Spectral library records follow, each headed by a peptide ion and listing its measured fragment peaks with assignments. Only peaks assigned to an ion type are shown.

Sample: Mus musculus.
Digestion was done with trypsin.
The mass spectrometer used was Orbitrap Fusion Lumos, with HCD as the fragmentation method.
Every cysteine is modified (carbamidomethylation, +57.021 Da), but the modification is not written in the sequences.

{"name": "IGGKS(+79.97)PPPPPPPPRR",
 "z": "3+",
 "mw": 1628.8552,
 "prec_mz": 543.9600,
 "moz": [175.119,310.182,358.707,359.169,407.236,408.745,425.251,457.273,505.800,554.327,588.832,622.375,692.855,717.334,719.428,816.485,913.534],
 "y": [0.86,0.74,0.86,0.34,0.59,0.42,0.35,0.91,0.59,0.98,0.64,1.00,0.24,0.49,0.95,0.39,0.48],
 "annotation": ["y1","b7-H3PO4 2+","b8-H3PO4 2+","b7 2+","b9-H3PO4 2+","y7 2+","b5-H3PO4","y8 2+","y9 2+","y10 2+","y11-H3PO4 2+","y5","y12-H2O 2+","b7","y6","y7","y8"]}
Conf.: confident

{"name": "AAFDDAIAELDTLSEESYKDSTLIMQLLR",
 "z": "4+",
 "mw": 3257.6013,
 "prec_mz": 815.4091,
 "moz": [175.119,187.144,201.087,215.140,217.082,260.106,263.103,288.204,300.156,302.099,314.172,373.191,378.131,401.288,405.178,429.199,449.168,502.194,512.322,520.204,529.346,563.249,573.231,591.242,660.387,676.331,686.314,704.326,773.470,775.354,784.429,848.952,849.451,886.555,904.409,913.471,913.974,948.481,956.987,957.489,987.601,1013.524,1014.029,1017.483,1064.055,1064.550,1074.632,1113.063,1121.561,1189.657,1269.640,1278.146,1317.752,1480.805,1567.843],
 "y": [0.23,0.06,0.11,0.06,0.12,0.07,0.07,0.16,0.07,0.14,0.06,0.07,0.16,0.18,0.08,0.06,0.14,0.09,0.06,0.13,0.44,0.06,0.09,0.25,1.00,0.06,0.06,0.19,0.62,0.09,0.07,0.06,0.07,0.21,0.16,0.06,0.09,0.06,0.24,0.42,0.10,0.06,0.13,0.06,0.08,0.16,0.19,0.08,0.13,0.38,0.06,0.06,0.19,0.06,0.08],
 "annotation": ["y1","internal TL-CO","internal AE","internal TL","internal DT","internal MQ","internal FD","y2","internal DAI","internal DDA","internal IAE","internal IMQ","internal FDD","y3","b4","internal AELD","internal AFDD","b5-H2O","y4-NH3","b5","y4","a6","b6-H2O","b6","y5","a7","b7-H2O","b7","y6","b8","y13 2+","y14 2+","y14 2+ 13C","y7","b9","y15 2+","y15 2+ 13C","y16-NH3 2+","y16 2+","y16 2+ 13C","y8","y17 2+","y17 2+ 13C","b10","y18 2+","y18 2+ 13C","y9","y19-NH3 2+","y19 2+","y10","y22-NH3 2+","y22 2+","y11","y12","y13"]}
Conf.: confident